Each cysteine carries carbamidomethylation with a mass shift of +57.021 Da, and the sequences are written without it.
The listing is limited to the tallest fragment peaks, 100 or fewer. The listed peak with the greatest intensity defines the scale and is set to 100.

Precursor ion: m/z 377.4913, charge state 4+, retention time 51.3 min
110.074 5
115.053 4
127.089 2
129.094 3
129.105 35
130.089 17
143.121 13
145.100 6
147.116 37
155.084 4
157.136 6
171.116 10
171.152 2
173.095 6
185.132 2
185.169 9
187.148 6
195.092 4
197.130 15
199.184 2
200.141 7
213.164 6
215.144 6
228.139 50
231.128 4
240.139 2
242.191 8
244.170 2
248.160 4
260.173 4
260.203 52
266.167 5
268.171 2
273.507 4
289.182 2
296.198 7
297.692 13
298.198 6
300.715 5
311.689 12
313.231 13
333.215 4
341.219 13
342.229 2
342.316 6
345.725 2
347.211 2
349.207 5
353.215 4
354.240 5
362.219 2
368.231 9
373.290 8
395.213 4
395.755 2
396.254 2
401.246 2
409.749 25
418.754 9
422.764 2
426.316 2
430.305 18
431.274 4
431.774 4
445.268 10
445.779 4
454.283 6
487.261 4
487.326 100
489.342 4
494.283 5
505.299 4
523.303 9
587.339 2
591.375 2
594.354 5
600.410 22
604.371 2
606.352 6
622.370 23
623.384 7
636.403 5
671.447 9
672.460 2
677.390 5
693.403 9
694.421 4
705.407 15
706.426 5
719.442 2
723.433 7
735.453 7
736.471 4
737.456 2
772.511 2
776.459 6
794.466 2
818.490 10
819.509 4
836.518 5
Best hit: KHGTVVLTALGGILK
P(correct): 0.99
Modifications: none | Formula: C69H123N19O18 | Theoretical neutral mass: 1505.9293 Da | Precursor error: +4.5 ppm | Explained intensity: 40% | Bond coverage: 8 of 14 | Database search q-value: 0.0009 | From protein: Myoglobin (MB, P68082) | Position in protein: 64-78 | Taxon: Equus caballus | Observed mass: 1505.936 Da
Interpreted peaks: 147.12 -> y1, 430.31 -> y4, 487.33 -> y5, 600.41 -> y6, 671.45 -> y7, 523.30 -> b5, 622.37 -> b6, 311.69 -> b6 2+, 735.45 -> b7, 368.23 -> b7 2+, 418.75 -> b8 2+, 454.28 -> b14 3+, 130.09 -> y1-NH3, 818.49 -> b8-H2O, 409.75 -> b8-H2O 2+, 445.27 -> b9-H2O 2+, 341.22 -> LGGI internal, 110.07 -> imm(H)

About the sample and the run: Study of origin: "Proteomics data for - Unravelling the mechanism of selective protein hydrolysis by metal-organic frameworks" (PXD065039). The material is from Bos taurus. Recorded for this sample: material: purified myoglobin; treatment: UiO-66 hydrolysis. Enzyme: trypsin. The experiment used Q Exactive HF as its mass spectrometer.